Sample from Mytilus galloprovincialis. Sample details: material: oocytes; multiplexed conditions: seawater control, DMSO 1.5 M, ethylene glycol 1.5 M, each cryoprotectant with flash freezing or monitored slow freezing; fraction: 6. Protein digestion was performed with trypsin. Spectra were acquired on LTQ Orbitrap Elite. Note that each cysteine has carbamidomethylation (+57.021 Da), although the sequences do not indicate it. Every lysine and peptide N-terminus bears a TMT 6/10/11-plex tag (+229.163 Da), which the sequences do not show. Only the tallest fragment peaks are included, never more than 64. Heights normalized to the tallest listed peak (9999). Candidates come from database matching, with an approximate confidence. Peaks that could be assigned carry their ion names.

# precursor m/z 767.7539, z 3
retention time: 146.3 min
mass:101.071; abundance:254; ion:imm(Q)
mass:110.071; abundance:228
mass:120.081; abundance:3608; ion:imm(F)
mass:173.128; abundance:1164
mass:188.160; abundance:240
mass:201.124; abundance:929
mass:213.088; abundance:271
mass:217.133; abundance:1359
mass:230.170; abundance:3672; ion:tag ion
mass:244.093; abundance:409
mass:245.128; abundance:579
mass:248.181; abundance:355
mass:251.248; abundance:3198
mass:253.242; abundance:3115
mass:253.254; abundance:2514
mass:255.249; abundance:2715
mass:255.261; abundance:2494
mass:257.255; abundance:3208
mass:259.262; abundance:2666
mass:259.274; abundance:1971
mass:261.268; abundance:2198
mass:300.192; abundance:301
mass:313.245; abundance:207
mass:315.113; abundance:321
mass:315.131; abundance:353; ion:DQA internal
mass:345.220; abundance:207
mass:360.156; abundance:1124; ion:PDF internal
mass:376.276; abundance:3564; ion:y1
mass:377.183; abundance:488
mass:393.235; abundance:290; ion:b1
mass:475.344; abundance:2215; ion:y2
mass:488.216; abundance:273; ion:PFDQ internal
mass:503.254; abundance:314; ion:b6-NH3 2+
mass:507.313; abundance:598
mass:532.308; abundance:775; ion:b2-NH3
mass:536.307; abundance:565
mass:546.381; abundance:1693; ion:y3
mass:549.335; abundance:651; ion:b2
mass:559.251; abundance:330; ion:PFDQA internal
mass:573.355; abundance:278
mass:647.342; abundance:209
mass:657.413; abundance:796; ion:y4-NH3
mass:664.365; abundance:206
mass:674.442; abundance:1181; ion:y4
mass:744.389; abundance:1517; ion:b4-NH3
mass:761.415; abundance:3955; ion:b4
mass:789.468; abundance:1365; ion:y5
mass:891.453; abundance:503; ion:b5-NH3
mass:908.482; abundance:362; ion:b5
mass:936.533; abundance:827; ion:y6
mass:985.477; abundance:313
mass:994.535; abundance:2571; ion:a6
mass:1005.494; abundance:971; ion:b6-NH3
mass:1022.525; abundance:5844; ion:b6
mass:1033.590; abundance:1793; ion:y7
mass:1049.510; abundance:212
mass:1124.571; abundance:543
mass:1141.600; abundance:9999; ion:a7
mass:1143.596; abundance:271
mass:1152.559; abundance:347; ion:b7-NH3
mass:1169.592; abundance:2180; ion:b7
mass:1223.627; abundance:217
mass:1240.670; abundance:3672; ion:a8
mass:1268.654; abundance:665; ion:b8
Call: YRPDFNFVPFDQAVK, confident, 99%
Formula: C104[13C]8H163N23[15N]2O27
Matched intensity: 63%
Backbone bonds with an ion: 13 of 14
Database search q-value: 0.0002
Source protein: GDP-L-fucose synthase (MGAL_10B027456, A0A8B6CCQ1)
Neutral mass: 2300.240 Da